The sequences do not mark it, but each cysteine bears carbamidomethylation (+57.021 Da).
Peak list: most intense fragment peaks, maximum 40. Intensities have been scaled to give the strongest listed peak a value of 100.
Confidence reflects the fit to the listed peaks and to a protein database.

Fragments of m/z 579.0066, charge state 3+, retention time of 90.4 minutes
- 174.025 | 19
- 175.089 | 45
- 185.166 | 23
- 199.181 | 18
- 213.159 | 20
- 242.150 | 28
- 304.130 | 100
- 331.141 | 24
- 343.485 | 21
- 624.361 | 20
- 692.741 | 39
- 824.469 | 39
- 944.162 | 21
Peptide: MAQILQILTVHAQLR, uncertain, 60%
Peak labels:
175.09  a2+
331.14  b3+
624.36  y5+
824.47  y7+

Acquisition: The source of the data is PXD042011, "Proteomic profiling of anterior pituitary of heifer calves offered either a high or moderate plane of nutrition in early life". Taxonomy: Bos taurus. Sample details: material: anterior pituitary; time: 21 weeks of age. The digest was prepared with trypsin. Note that the data were acquired on Q Exactive HF with HCD fragmentation.